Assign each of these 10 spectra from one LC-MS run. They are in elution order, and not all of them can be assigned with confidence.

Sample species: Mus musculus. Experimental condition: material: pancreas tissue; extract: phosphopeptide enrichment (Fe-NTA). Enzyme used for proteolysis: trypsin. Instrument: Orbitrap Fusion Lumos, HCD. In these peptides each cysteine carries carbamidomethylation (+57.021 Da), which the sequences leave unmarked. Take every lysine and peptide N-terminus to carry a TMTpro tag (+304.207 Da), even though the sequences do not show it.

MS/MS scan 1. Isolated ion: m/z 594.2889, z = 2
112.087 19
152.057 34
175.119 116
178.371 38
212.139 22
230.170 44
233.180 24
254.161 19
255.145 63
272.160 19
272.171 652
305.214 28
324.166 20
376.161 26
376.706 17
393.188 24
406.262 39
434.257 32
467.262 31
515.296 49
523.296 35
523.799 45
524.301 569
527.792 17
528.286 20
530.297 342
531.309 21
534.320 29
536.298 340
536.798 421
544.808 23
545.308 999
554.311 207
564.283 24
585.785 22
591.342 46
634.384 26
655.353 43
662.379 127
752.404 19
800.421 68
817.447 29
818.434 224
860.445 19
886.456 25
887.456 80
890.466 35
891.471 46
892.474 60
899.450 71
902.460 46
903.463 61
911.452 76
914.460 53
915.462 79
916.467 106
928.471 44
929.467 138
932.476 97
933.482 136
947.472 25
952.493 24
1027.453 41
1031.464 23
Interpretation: TQGASS(ph)PR (confidence 0.98)
Modifications: phosphorylation on S6 | Elemental formula: C39[13C]7H80N13[15N]2O19P | Share of listed intensity explained: 38% | Organism: Mus musculus
Interpreted peaks: 545.308 -> precursor-H3PO4++ | 272.171 -> y2 | 818.434 -> b6-H3PO4 | 662.379 -> b4 | 175.119 -> y1 | 255.145 -> y2-NH3 | 591.342 -> b3 | 406.262 -> b1 | 534.320 -> b2 | 305.214 -> cleaved tag | 634.384 -> a4 | 112.087 -> immonium R-NH3 | 254.161 -> y2-H2O

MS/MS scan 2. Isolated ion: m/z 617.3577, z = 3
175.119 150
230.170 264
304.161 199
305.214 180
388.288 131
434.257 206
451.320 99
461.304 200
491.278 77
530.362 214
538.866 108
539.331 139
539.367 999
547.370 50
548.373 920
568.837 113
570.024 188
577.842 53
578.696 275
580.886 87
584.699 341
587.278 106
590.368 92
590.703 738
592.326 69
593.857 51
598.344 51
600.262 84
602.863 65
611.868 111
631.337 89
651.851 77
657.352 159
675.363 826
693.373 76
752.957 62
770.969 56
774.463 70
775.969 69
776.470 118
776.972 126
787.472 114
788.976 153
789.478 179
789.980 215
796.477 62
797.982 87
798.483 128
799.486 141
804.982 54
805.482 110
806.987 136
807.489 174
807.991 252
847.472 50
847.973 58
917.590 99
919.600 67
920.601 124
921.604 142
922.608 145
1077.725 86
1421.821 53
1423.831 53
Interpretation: EGTT(ph)PKPK (confidence 0.99)
Modifications: phosphorylation on T4 | Elemental formula: C61[13C]21H140N13[15N]6O25P | Share of listed intensity explained: 39% | Organism: Mus musculus
Interpreted peaks: 539.367 -> y4++ | 548.373 -> y2 | 675.363 -> b4-H3PO4 | 584.699 -> precursor-H3PO4+++ | 530.362 -> y2-H2O | 434.257 -> b1 | 305.214 -> cleaved tag | 451.320 -> y1 | 580.886 -> y5-H3PO4++ | 1077.725 -> y4 | 651.851 -> b6++ | 491.278 -> b2 | 592.326 -> b3 | 602.863 -> b6-H3PO4++

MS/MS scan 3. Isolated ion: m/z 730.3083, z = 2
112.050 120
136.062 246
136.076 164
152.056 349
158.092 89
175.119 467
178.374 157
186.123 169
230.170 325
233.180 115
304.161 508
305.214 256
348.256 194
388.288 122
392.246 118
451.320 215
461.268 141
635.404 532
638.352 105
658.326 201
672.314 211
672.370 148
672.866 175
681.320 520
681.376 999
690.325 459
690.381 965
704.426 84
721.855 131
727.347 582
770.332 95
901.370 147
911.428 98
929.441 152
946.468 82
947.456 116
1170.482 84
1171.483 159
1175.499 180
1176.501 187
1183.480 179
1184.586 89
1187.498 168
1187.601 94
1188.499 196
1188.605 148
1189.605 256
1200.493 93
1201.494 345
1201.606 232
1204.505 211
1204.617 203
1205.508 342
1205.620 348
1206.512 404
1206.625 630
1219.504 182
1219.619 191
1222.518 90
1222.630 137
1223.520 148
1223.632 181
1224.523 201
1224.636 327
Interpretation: SS(ph)MSSYEER (confidence 0.95)
Modifications: phosphorylation on S2 | Elemental formula: C50[13C]7H92N13[15N]2O25PS | Share of listed intensity explained: 17% | Organism: Mus musculus
Interpreted peaks: 681.320 -> precursor-H3PO4++ | 304.161 -> y2 | 175.119 -> y1 | 305.214 -> cleaved tag | 136.076 -> immonium Y | 929.441 -> b6-H3PO4 | 901.370 -> y7 | 461.268 -> b2-H3PO4 | 392.246 -> b1 | 770.332 -> y6 | 158.092 -> y1-NH3

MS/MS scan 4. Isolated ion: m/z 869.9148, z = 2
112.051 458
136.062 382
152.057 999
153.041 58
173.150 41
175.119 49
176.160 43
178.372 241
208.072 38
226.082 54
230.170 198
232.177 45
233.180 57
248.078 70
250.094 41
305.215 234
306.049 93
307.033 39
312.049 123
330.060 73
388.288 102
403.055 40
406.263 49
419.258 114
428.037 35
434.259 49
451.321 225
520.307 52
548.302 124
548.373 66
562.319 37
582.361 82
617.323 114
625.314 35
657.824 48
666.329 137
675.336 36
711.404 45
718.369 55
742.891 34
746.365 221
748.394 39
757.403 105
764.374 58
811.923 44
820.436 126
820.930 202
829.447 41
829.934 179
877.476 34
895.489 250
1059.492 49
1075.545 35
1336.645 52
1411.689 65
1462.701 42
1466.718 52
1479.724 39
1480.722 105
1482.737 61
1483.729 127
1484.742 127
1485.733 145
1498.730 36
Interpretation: NES(ph)EPSEMK (confidence 0.95)
Modifications: phosphorylation on S3 | Elemental formula: C57[13C]14H118N13[15N]4O28PS | Share of listed intensity explained: 25% | Organism: Mus musculus
Interpreted peaks: 895.489 -> y5 | 305.215 -> cleaved tag | 451.321 -> y1 | 746.365 -> b4-H3PO4 | 820.930 -> precursor-H3PO4++ | 548.302 -> b2 | 617.323 -> b3-H3PO4 | 419.258 -> b1 | 582.361 -> y2 | 520.307 -> a2 | 1059.492 -> b7-H3PO4 | 711.404 -> y3 | 877.476 -> y5-H2O

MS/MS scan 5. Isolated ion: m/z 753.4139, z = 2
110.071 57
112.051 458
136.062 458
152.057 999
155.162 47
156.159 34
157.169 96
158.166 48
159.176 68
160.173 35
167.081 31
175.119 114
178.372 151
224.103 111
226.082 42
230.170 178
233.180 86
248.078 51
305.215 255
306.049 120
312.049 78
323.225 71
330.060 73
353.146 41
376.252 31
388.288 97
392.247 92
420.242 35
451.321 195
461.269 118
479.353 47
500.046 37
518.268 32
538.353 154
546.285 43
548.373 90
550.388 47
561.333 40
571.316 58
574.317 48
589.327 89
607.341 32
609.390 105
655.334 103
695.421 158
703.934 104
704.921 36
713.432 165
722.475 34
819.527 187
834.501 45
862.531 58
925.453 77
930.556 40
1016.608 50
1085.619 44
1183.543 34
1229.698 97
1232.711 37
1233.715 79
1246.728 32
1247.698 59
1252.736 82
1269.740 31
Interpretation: SS(ph)QPLASK (confidence 0.98)
Modifications: phosphorylation on S2 | Elemental formula: C50[13C]14H111N12[15N]4O22P | Share of listed intensity explained: 20%
Interpreted peaks: 305.215 -> cleaved tag | 451.321 -> y1 | 819.527 -> y5 | 538.353 -> y2 | 461.269 -> b2-H3PO4 | 609.390 -> y3 | 392.247 -> b1 | 589.327 -> b3-H3PO4 | 1016.608 -> y7-H3PO4 | 930.556 -> y6-NH3 | 722.475 -> y4

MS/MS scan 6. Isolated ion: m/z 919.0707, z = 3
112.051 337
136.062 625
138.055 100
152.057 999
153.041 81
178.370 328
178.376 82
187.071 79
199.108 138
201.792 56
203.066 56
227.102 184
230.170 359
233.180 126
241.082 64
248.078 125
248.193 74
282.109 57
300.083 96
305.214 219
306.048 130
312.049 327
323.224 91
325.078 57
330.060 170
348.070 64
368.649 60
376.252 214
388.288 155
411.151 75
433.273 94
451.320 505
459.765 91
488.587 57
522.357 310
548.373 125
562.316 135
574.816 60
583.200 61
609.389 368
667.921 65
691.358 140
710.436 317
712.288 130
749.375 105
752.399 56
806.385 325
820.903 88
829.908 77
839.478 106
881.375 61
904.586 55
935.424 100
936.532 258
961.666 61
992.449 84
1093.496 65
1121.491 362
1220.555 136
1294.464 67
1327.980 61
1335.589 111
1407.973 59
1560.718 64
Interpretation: AGEEDEGEVDSDS(ph)DPETSAK (confidence 0.55) or AGEEDEGEVDS(ph)DSDPETSAK (confidence 0.40)
Too few site-determining ions to place the modification firmly.
Organism: Mus musculus
Interpreted peaks under the best match: 451.320 -> y1 | 609.389 -> y3 | 1121.491 -> b8 | 806.385 -> b5 | 710.436 -> y4 | 522.357 -> y2 | 936.532 -> y6 | 305.214 -> cleaved tag | 376.252 -> b1 | 691.358 -> b4 | 1220.555 -> b9 | 562.316 -> b3 | 1335.589 -> b10 | 839.478 -> y5 | 935.424 -> b6 | 433.273 -> b2 | 459.765 -> y6-H2O++ | 992.449 -> b7 | 1093.496 -> a8

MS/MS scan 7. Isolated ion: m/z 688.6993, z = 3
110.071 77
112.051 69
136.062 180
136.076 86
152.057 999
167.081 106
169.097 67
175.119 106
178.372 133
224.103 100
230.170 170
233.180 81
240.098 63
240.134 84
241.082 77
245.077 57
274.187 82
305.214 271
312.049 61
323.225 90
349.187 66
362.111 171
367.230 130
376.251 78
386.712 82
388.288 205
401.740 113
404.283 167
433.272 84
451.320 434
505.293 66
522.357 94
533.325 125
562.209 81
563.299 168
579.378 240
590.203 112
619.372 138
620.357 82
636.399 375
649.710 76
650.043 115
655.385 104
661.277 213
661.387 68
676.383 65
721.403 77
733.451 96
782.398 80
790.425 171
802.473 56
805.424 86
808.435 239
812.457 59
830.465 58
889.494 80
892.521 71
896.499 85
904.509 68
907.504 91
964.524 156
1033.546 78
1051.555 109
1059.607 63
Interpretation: VESTSVGSIS(ph)PGGAK (confidence 0.99)
Modifications: phosphorylation on S10 | Elemental formula: C73[13C]14H149N18[15N]4O32P | Share of listed intensity explained: 41% | Organism: Mus musculus
Interpreted peaks: 451.320 -> y1 | 636.399 -> y4 | 305.214 -> cleaved tag | 579.378 -> y3 | 808.435 -> b5 | 790.425 -> b5-H2O | 404.283 -> b1 | 964.524 -> b7 | 619.372 -> y4-NH3 | 367.230 -> y5++ | 533.325 -> b2 | 401.740 -> y6-H3PO4++ | 1051.555 -> b8 | 733.451 -> y5 | 522.357 -> y2 | 907.504 -> b6 | 620.357 -> b3 | 889.494 -> b6-H2O | 1033.546 -> b8-H2O | 721.403 -> b4 | 1059.607 -> y9-H3PO4 | 802.473 -> y6-H3PO4

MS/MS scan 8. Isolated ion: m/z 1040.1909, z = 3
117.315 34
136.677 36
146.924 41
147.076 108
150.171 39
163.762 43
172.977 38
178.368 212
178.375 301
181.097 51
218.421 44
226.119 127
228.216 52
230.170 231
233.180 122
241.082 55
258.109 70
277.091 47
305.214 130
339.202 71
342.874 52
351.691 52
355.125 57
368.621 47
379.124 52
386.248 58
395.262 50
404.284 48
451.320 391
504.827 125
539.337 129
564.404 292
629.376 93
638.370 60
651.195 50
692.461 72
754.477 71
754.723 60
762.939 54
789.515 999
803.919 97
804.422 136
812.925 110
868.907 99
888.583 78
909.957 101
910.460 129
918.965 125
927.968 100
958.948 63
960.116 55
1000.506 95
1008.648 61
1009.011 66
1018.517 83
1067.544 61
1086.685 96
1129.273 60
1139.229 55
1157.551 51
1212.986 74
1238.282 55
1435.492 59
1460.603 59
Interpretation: KRDS(ph)ESESDET(ph)PTVPQLK (confidence 0.65) or KRDSESES(ph)DET(ph)PTVPQLK (confidence 0.10) or KRDS(ph)ESESDETPT(ph)VPQLK (confidence 0.05) or KRDSES(ph)ESDET(ph)PTVPQLK (confidence 0.05)
Too few site-determining ions to place the modification firmly.
Organism: Mus musculus
Interpreted peaks under the best match: 789.515 -> y4 | 451.320 -> y1 | 564.404 -> y2 | 305.214 -> cleaved tag | 539.337 -> b4-H3PO4++ | 504.827 -> b3++ | 812.925 -> b9-H3PO4++ | 1086.685 -> y7 | 888.583 -> y5 | 692.461 -> y3 | 339.202 -> int PQL | 1008.648 -> b3 | 395.262 -> y4++

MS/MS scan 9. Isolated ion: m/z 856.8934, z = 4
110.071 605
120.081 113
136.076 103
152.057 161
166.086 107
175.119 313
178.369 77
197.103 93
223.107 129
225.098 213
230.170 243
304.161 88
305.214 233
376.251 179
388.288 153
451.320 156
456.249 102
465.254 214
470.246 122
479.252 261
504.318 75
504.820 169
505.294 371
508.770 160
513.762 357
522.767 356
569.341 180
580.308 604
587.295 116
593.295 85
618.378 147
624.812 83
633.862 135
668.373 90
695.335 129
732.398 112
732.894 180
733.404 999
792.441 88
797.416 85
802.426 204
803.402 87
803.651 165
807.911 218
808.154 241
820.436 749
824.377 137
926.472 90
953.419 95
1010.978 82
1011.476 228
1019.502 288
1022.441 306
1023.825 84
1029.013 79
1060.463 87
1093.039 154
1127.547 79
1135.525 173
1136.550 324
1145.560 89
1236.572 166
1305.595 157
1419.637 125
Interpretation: AEIDSHS(ph)FGEKNSTLS(ph)EEDYIER (confidence 0.40) or AEIDSHSFGEKNS(ph)TLS(ph)EEDYIER (confidence 0.40) or AEIDSHSFGEKNST(ph)LS(ph)EEDYIER (confidence 0.20)
Too few site-determining ions to place the modification firmly.
Organism: Mus musculus
Interpreted peaks under the best match: 733.404 -> b4 | 820.436 -> b5 | 110.071 -> immonium H | 580.308 -> y4 | 505.294 -> b2 | 513.762 -> b7-H3PO4++ | 175.119 -> y1 | 1022.441 -> y8-H3PO4 | 479.252 -> b6++ | 305.214 -> cleaved tag | 225.098 -> int SH | 802.426 -> b5-H2O | 376.251 -> b1 | 1135.525 -> y9-H3PO4 | 1236.572 -> b16++ | 618.378 -> b3 | 824.377 -> y6 | 695.335 -> y5 | 470.246 -> b6-H2O++ | 587.295 -> b8-H3PO4++ | 120.081 -> immonium F | 136.076 -> immonium Y | 953.419 -> y7 | 197.103 -> int SH-CO | 792.441 -> a5 | 304.161 -> y2

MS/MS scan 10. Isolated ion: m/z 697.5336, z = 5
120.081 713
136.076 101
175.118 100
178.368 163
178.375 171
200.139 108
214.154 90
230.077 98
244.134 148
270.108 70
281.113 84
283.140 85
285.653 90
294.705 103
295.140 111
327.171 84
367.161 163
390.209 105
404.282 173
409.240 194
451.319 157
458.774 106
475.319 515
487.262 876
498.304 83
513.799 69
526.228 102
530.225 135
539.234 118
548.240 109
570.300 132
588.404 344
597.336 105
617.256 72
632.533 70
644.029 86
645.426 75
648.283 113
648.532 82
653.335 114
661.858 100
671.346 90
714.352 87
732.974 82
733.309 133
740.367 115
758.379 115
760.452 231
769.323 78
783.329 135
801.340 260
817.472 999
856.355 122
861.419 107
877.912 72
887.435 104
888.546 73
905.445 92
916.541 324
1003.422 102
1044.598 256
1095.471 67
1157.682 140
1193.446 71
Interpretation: VALGDGVQLPPGDYSTT(ph)PGGTLFSTT(ph)PGGTR (confidence 0.50) or VALGDGVQLPPGDYSTTPGGT(ph)LFSTT(ph)PGGTR (confidence 0.20) or VALGDGVQLPPGDYS(ph)TTPGGTLFSTT(ph)PGGTR (confidence 0.15) or VALGDGVQLPPGDYST(ph)TPGGTLFSTT(ph)PGGTR (confidence 0.10)
Too few site-determining ions to place the modification firmly.
Organism: Mus musculus
Interpreted peaks under the best match: 817.472 -> b6 | 487.262 -> y5 | 120.081 -> immonium F | 475.319 -> b2 | 588.404 -> b3 | 916.541 -> b7 | 1044.598 -> b8 | 760.452 -> b5 | 404.282 -> b1 | 367.161 -> int PPGD | 244.134 -> y5++ | 1157.682 -> b9 | 530.225 -> int PPGDY | 570.300 -> y6-H3PO4 | 856.355 -> y8 | 758.379 -> y8-H3PO4 | 390.209 -> y4 | 1003.422 -> y9 | 136.076 -> immonium Y | 175.118 -> y1 | 230.077 -> int GDG | 905.445 -> y9-H3PO4 | 285.653 -> y6-H3PO4++ | 671.346 -> y7-H3PO4 | 769.323 -> y7 | 645.426 -> b4 | 888.546 -> a7 | 617.256 -> int PPGDYS | 270.108 -> int PGD